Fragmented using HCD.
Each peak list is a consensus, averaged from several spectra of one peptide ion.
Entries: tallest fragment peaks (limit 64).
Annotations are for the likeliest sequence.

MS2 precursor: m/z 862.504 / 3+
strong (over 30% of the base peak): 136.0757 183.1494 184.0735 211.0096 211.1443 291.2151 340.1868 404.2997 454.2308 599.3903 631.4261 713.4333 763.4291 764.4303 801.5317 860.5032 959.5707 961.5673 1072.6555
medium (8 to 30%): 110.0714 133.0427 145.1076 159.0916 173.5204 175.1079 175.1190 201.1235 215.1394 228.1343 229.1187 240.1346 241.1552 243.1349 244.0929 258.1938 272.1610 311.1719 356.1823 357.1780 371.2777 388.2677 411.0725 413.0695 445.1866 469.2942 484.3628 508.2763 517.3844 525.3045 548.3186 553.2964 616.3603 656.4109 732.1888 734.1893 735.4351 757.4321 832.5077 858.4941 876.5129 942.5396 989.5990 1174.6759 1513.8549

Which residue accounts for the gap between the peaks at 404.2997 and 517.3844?
Peak-to-peak difference 113.0847; matches leucine or isoleucine (L/I), residue mass 113.0841.

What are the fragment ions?
860.5032  b6
959.5707  b7
291.2151  y1
713.4333  b5
961.5673  y7
404.2997  y2
183.1494  int IP-28
1072.6555  b8
211.1443  int IP
631.4261  y4
454.2308  int PLEN
599.3903  b4
340.1868  int PLE
801.5317  y6
553.2964  int PLENV
832.5077  a6
229.1187  int LD
484.3628  b3
145.1076  tag ion
215.1394  int LE-28
371.2777  b2
201.1235  int LD-28
243.1349  int LE
228.1343  int IN
244.0929  int EN
258.1938  b1
942.5396  b7-17
517.3844  y3
757.4321  y12^2
357.1780  int LEN
1513.8549  y12
1174.6759  y9
445.1866  int C[+57.0215]GIN
133.0427  immonium C(cam)

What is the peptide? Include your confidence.
[+144.1021]-LLLDNFVIPLENVC[+57.0215]GINIIK[+144.1021] 99%